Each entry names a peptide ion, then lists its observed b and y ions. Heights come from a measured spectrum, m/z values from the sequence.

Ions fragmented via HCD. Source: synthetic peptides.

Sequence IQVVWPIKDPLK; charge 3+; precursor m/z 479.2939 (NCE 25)
147.113	110	y1
242.150	519	b2
260.197	20	y2
341.218	90	b3
357.250	589	y3
405.758	150	y7^2+
440.287	40	b4
472.277	30	y4
498.797	350	y8^2+
540.316	90	b9^2+
548.332	140	y9^2+
597.866	999	y10^2+
600.372	60	y5
626.366	30	b5
661.895	450	y11^2+
713.456	30	y6
810.508	350	y7
996.588	70	y8
1095.656	30	y9

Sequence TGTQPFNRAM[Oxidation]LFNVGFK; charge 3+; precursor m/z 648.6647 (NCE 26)
159.076	50	b2
260.124	30	b3
351.203	20	y3
388.183	50	b4
599.824	10	y10^2+
656.845	20	y11^2+
711.382	20	y6
730.379	30	y12^2+
778.906	999	y13^2+
842.935	80	y14^2+
893.459	40	y15^2+
921.970	20	y16^2+

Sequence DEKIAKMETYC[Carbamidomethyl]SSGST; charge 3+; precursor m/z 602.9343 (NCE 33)
104.052	45	imm. M
120.066	999	y1
207.098	250	y2
245.077	193	b2
373.172	114	b3
408.718	23	b7^2+
473.239	45	b8^2+
486.256	295	b4
523.763	57	b9^2+
557.293	307	b5
605.295	102	b10^2+
685.388	34	b6
728.826	34	b12^2+
800.853	23	b14^2+
945.471	45	b8
1046.519	34	b9
1209.582	34	b10

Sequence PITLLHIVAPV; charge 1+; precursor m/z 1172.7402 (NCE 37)
211.144	340	b2
215.139	200	y2
312.192	929	b3
425.276	889	b4
538.360	509	b5
675.419	999	b6
788.503	260	b7
887.571	60	b8

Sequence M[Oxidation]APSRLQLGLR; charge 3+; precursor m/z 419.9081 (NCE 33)
175.119	130	y1
219.080	60	b2
288.203	20	y2
345.224	60	y3
428.280	20	y7^2+
458.309	50	y4
471.796	170	y8^2+
520.322	999	y9^2+
555.841	140	y10^2+
586.367	40	y5
699.451	60	y6

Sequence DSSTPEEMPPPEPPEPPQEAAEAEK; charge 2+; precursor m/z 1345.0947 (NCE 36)
147.113	67	y1
203.066	34	b2
276.155	67	y2
347.193	168	y3
391.146	34	b4
476.235	112	y4
488.199	79	b5
547.272	101	y5
617.241	22	b6
618.309	90	y6
648.309	45	y12^2+
696.836	404	y13^2+
746.284	90	b7
747.352	56	y7
809.883	56	y15^2+
858.410	629	y16^2+
875.411	34	y8
877.324	123	b8
906.936	999	y17^2+
972.463	90	y9
974.377	34	b9
1069.516	629	y10
1150.025	34	y21^2+
1198.559	22	y11
1295.611	56	y12
1297.525	22	b12
1392.664	427	y13

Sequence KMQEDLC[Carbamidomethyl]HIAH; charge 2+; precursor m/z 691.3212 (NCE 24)
156.077	999	y1
227.114	729	y2
260.143	80	b2
340.198	110	y3
388.201	50	b3
477.257	80	y4
517.244	60	b4
521.726	190	b8^2+
561.753	90	y9^2+
578.268	180	b9^2+
613.786	509	b10^2+
627.274	380	y10^2+
632.271	130	b5
637.287	120	y5
750.372	110	y6
865.398	100	y7
905.386	80	b7
994.441	130	y8
1042.444	120	b8
1122.500	160	y9
1155.529	450	b9
1226.566	559	b10
1253.540	100	y10

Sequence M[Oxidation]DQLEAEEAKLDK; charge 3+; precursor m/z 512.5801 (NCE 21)
147.113	154	y1
263.070	307	b2
287.682	77	y5^2+
352.203	77	y6^2+
391.128	307	b3
416.724	77	y7^2+
452.243	768	y8^2+
504.212	154	b4
516.764	768	y9^2+
573.306	999	y10^2+
633.255	154	b5
637.335	768	y11^2+
694.849	615	y12^2+
703.398	154	y6
704.292	154	b6

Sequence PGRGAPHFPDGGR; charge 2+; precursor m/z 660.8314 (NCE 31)
175.119	120	y1
289.162	999	y3
311.183	100	b3
439.241	70	b5
501.242	120	y5
516.754	40	b10^2+
583.794	30	y11^2+
612.305	30	y12^2+
648.310	50	y6
673.353	80	b7
820.421	120	b8
882.422	150	y8
1010.480	150	y10
1032.501	779	b10

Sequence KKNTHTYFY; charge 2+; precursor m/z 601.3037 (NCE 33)
182.081	490	y1
257.197	100	b2
305.177	30	b5^2+
329.150	999	y2
355.701	240	b6^2+
365.663	60	y5^2+
371.240	30	b3
437.233	609	b7^2+
472.288	40	b4
492.213	50	y3
510.767	599	b8^2+
537.256	20	y8^2+
609.347	280	b5
710.394	220	b6
730.320	80	y5
831.367	50	y6
873.458	370	b7
945.410	70	y7
1020.526	90	b8
1073.505	100	y8

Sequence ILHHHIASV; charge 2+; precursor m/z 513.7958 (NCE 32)
118.086	140	y1
205.118	609	y2
227.175	140	b2
251.150	170	b4^2+
276.155	110	y3
319.680	519	b5^2+
364.234	370	b3
376.222	549	b6^2+
400.712	440	y7^2+
411.740	539	b7^2+
455.256	210	b8^2+
457.254	220	y8^2+
501.293	240	b4
526.298	270	y5
638.352	999	b5
663.357	250	y6
751.436	180	b6
800.416	250	y7
822.473	100	b7
909.505	10	b8
913.500	50	y8

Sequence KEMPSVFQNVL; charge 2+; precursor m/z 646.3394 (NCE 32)
132.102	150	y1
231.170	220	y2
258.145	50	b2
345.213	20	y3
389.185	460	b3
410.207	70	b7^2+
473.272	30	y4
474.236	90	b8^2+
486.238	20	b4
531.258	160	b9^2+
573.270	90	b5
580.792	130	b10^2+
672.339	979	b6
819.407	460	b7
903.493	70	y8
947.466	609	b8
1061.508	999	b9
1160.577	60	b10